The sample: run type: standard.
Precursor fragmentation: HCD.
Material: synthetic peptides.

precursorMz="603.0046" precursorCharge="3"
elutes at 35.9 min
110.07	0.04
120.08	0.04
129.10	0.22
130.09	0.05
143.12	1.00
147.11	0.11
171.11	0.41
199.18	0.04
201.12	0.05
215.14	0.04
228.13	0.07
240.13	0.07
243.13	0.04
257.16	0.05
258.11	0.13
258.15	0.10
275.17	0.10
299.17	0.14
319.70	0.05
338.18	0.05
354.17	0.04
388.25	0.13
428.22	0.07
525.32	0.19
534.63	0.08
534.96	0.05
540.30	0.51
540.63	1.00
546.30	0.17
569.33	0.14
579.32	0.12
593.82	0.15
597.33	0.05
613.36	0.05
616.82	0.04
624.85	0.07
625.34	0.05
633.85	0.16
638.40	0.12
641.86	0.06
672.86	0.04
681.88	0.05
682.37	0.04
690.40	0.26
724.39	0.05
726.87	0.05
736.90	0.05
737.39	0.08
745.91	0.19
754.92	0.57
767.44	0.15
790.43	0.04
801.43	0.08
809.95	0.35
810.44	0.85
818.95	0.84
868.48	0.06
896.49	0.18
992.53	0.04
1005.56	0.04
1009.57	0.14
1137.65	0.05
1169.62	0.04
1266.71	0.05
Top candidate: AVQEIEKLEEIHLQK 99%
Mods: none; Calculated mass: 1805.9887 Da; Share of listed intensity explained: 73%; Measured neutral mass: 1805.992 Da
Identified fragments:
110.07 → imm. H
129.10 → y1-H2O
130.09 → y1-NH3
143.12 → a2
147.11 → y1
171.11 → b2
215.14 → EI-CO internal
228.13 → VQ internal
243.13 → EI internal
257.16 → y2-H2O
258.11 → QE internal
258.15 → y2-NH3
275.17 → y2
299.17 → b3
319.70 → y5 2+
388.25 → y3
428.22 → b4
525.32 → y4
546.30 → y13 3+
569.33 → y9 2+
579.32 → y14 3+
597.33 → precursor-NH3 3+
624.85 → y10-H2O 2+
625.34 → y10-NH3 2+
633.85 → y10 2+
638.40 → y5
681.88 → y11-NH3 2+
690.40 → y11 2+
745.91 → y12-H2O 2+
754.92 → y12 2+
767.44 → y6
809.95 → y13-H2O 2+
810.44 → y13-NH3 2+
818.95 → y13 2+
868.48 → y14 2+
896.49 → y7
992.53 → y8-NH3
1009.57 → y8
1169.62 → b10
1266.71 → y10